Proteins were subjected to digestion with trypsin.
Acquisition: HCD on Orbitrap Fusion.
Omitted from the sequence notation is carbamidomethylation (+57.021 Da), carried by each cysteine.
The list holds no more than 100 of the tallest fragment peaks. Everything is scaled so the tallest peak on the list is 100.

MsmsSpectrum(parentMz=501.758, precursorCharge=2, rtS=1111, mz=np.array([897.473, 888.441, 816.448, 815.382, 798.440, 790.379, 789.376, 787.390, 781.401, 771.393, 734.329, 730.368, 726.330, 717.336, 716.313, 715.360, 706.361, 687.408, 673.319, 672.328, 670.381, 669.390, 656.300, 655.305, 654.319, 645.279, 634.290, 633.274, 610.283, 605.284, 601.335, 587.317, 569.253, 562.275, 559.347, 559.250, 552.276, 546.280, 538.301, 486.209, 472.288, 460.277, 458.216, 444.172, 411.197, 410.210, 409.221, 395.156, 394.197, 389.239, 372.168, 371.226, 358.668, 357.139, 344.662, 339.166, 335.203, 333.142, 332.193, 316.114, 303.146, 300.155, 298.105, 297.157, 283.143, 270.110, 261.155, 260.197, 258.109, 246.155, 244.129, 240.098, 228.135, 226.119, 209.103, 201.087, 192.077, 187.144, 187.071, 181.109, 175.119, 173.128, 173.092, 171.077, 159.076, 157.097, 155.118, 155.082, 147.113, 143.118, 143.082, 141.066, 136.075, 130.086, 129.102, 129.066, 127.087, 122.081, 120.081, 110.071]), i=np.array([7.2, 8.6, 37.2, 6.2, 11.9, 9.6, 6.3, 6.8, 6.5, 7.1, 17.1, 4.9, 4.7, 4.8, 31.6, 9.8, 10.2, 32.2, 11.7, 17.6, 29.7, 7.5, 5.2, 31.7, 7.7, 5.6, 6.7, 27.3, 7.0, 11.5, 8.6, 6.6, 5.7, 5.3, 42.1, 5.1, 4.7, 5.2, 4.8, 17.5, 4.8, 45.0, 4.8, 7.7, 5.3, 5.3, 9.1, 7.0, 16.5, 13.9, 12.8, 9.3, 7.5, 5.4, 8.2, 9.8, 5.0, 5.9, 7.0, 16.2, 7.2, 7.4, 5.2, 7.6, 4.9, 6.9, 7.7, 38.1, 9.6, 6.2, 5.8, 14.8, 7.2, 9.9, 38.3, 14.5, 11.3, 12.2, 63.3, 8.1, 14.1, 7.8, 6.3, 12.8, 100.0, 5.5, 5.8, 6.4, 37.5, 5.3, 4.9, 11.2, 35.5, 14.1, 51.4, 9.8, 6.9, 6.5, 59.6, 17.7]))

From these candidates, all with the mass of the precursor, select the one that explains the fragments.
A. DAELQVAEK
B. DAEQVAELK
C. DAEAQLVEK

DAEQVAELK, labeled B.

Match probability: 0.99
Fragment matches: 147.113 y(1); 260.197 y(2); 389.239 y(3); 460.277 y(4); 559.347 y(5); 687.408 y(6); 816.448 y(7); 187.071 b(2); 316.114 b(3); 444.172 b(4); 129.102 y(1)-H2O; 130.086 y(1)-NH3; 371.226 y(3)-H2O; 669.390 y(6)-H2O; 670.381 y(6)-NH3; 335.203 y(6)-H2O^2; 798.440 y(7)-H2O; 298.105 b(3)-H2O; 159.076 a(2); 300.155 internal VAE